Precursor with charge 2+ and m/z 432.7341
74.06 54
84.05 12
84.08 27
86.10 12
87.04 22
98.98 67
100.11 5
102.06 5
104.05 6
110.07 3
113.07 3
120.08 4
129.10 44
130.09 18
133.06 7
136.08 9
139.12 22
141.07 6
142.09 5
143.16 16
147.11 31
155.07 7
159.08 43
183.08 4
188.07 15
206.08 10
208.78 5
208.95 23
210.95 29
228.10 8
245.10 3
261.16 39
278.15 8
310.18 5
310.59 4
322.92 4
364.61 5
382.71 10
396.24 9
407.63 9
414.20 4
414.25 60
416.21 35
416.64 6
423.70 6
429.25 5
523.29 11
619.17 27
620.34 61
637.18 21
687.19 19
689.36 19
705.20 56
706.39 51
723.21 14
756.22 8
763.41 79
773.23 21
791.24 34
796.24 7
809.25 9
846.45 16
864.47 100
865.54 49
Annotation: y1 +K = 147.11; y2 +M = 278.15; y7 = 706.39; y8 +G = 763.41; b2 +TG = 159.08; y1-18 = 129.10; y1-17 = 130.09; y7-17 = 689.36; b2-18 = 141.07; a1 = 74.06; prec = 864.47; Imm-K-17 = 84.08; Imm-M = 104.05
Top candidate: TGGGSKVMK, probability 98%
Modified residues: none
Calculated mass: 863.4535 Da
Bonds covered: 4 of 8
From protein: Structural maintenance of chromosomes protein 4 (SMC4, Q9NTJ3)
Measured neutral mass: 863.454 Da
Residues whose order the peaks leave open: G3-V7

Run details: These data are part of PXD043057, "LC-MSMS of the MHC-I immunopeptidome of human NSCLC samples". The sample originates from Homo sapiens. Sample conditions: material: lung tumor tissue; clinical group: non-small cell lung carcinoma; extract: MHC class I immunoprecipitation (W6/32), eluted peptides. Take into account that no protease digestion was applied to these peptides. The experiment used orbitrap as its mass spectrometer.